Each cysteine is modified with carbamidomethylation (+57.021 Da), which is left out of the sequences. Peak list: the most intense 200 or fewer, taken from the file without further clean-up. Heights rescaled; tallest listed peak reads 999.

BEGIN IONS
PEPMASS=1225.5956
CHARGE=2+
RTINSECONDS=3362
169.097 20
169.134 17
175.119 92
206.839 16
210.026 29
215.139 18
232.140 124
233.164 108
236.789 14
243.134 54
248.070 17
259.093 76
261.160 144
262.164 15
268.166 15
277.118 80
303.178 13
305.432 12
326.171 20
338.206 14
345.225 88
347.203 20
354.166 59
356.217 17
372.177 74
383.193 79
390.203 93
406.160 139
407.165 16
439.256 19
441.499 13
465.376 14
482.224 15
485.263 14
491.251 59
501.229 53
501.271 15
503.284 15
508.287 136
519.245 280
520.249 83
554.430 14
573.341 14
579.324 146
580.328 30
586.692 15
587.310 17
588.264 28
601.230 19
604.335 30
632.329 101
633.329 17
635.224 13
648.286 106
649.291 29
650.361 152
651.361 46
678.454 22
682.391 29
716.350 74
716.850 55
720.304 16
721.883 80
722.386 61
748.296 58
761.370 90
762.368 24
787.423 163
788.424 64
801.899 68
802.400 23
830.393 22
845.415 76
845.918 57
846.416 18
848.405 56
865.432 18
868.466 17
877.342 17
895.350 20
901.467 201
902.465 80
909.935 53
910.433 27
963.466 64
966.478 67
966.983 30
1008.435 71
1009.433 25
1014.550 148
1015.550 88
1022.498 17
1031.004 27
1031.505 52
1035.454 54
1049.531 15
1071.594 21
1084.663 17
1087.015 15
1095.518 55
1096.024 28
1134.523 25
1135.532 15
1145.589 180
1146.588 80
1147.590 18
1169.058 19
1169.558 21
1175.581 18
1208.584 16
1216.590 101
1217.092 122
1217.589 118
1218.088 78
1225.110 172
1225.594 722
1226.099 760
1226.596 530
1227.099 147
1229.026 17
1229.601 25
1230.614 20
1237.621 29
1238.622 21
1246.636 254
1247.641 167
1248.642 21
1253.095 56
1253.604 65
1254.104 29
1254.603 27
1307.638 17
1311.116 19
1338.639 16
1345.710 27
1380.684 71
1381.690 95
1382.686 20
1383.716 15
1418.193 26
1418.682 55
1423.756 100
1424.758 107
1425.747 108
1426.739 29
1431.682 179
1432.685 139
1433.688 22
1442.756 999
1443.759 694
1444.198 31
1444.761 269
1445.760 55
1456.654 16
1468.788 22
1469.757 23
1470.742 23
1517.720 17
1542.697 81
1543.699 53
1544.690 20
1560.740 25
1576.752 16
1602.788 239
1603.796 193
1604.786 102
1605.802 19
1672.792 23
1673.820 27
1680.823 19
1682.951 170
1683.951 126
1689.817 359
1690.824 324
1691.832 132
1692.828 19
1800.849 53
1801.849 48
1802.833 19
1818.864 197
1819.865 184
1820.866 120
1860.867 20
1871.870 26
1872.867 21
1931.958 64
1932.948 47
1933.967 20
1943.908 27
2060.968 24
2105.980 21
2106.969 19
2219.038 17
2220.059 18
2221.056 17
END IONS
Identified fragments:
| m/z | ion |
|---|---|
| 175.119 | y1 |
| 232.140 | y2 |
| 345.225 | y3 |
| 508.287 | y4 |
| 579.324 | y5 |
| 650.361 | y6 |
| 787.423 | y7 |
| 901.467 | y8 |
| 1014.550 | y9 |
| 1145.589 | y10 |
| 1246.636 | y11 |
| 1345.710 | y12 |
| 1442.756 | y13 |
| 721.883 | y13^2 |
| 1602.788 | y14 |
| 801.899 | y14^2 |
| 1689.817 | y15 |
| 845.415 | y15^2 |
| 1818.864 | y16 |
| 909.935 | y16^2 |
| 1931.958 | y17 |
| 966.478 | y17^2 |
| 1031.004 | y18^2 |
| 1095.518 | y19^2 |
| 1169.058 | y20^2 |
| 261.160 | b2 |
| 390.203 | b3 |
| 519.245 | b4 |
| 632.329 | b5 |
| 761.370 | b6 |
| 848.405 | b7 |
| 1008.435 | b8 |
| 1871.870 | b16 |
| 2105.980 | b18 |
| 2219.038 | b19 |
| 1229.601 | y11-NH3 |
| 1424.758 | y13-H2O |
| 1672.792 | y15-NH3 |
| 1087.015 | y19-NH3^2 |
| 501.229 | b4-H2O |
| 830.393 | b7-H2O |
| 233.164 | a2 |
| 491.251 | a4 |
| 604.335 | a5 |
| 1216.590 | precursor-H2O^2 |
| 1225.594 | precursor^2 |
| 215.139 | internal EL-CO |
| 243.134 | internal EL |
| 248.070 | internal SC |
| 259.093 | internal EE |
| 277.118 | internal FE |
| 354.166 | internal EEL-H2O |
| 372.177 | internal EEL |
| 406.160 | internal FEE |
| 262.164 | b2 iso1 |
| 407.165 | internal FEE iso1 |
| 520.249 | b4 iso1 |
| 580.328 | y5 iso1 |
| 633.329 | b5 iso1 |
| 651.361 | y6 iso1 |
| 722.386 | y13^2 iso1 |
| 762.368 | b6 iso1 |
| 788.424 | y7 iso1 |
| 802.400 | y14^2 iso1 |
| 845.918 | y15^2 iso1 |
| 846.416 | y15^2 iso2 |
| 902.465 | y8 iso1 |
| 910.433 | y16^2 iso1 |
| 966.983 | y17^2 iso1 |
| 1009.433 | b8 iso1 |
| 1015.550 | y9 iso1 |
| 1031.505 | y18^2 iso1 |
| 1096.024 | y19^2 iso1 |
| 1146.588 | y10 iso1 |
| 1147.590 | y10 iso2 |
| 1169.558 | y20^2 iso1 |
| 1217.092 | precursor-H2O^2 iso1 |
| 1217.589 | precursor-H2O^2 iso2 |
| 1218.088 | precursor-H2O^2 iso3 |
| 1226.099 | precursor^2 iso1 |
| 1226.596 | precursor^2 iso2 |
| 1227.099 | precursor^2 iso3 |
| 1230.614 | y11-NH3 iso1 |
| 1247.641 | y11 iso1 |
| 1248.642 | y11 iso2 |
| 1443.759 | y13 iso1 |
| 1444.761 | y13 iso2 |
| 1445.760 | y13 iso3 |
| 1603.796 | y14 iso1 |
| 1604.786 | y14 iso2 |
| 1605.802 | y14 iso3 |
| 1690.824 | y15 iso1 |
| 1691.832 | y15 iso2 |
| 1692.828 | y15 iso3 |
| 1819.865 | y16 iso1 |
| 1820.866 | y16 iso2 |
| 1872.867 | b16 iso1 |
| 1932.948 | y17 iso1 |
| 1933.967 | y17 iso2 |
| 2106.969 | b18 iso1 |
| 2220.059 | b19 iso1 |
| 2221.056 | b19 iso2 |
Potential peptides:
  IFEELESCPVTMLNHAAYLGR (confidence 0.99)
Modified residues: only the fixed ones
Molecular formula: C108H168N28O33S2
Precursor mass error: -0.1 ppm
Intensity explained: 78%
Cleavages seen: 20 of 20
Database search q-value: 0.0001
Observed mass: 2449.177 Da

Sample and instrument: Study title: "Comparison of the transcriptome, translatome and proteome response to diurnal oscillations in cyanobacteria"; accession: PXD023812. The biological source of the sample is Synechocystis sp. PCC 6803 substr. GT-I. Sample details: strain: PCC 6803 substrain GT-I; material: cells; medium: BG-11; setting: turbidostat photobioreactor, artificial day-night light regime, 7% CO2. Digestion was done with trypsin. Fragmentation: HCD; instrument: Q Exactive HF.